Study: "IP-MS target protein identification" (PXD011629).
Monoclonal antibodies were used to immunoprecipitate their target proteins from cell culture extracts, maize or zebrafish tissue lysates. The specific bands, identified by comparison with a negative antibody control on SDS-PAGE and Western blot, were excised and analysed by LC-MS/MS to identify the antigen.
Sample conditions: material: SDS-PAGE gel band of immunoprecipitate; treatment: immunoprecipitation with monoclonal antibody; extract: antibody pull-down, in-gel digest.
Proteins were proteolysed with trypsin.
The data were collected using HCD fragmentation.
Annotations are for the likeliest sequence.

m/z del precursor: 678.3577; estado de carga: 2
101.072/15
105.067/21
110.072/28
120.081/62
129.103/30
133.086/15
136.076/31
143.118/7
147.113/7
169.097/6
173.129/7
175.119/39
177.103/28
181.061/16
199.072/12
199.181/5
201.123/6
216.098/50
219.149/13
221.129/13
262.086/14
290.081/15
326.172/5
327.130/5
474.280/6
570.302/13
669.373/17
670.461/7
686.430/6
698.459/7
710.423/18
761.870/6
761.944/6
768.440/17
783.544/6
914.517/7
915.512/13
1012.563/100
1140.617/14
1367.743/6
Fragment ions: 175.119 y1 +R, 570.302 y4 +TFF, 669.373 y5 +V, 768.440 y6 +V, 915.512 y7 +F, 1012.563 y8 +P, 1140.617 y9 +Q, 216.098 b2 +SQ, 199.072 b2-NH3, 327.130 b3-NH3, 173.129 internal-VT-CO, 201.123 internal-VT, 101.072 Imm-Q, 120.081 Imm-F
Candidate sequences:
1) SQQPFVVTFFR	99%
Formula: C65H94N16O16 | Calculated mass: 1354.7034 Da | Share of listed intensity explained: 53% | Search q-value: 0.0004 | Precursor neutral mass: 1354.701 Da | Order not fixed by the main ion series: S1-Q2, T8-F10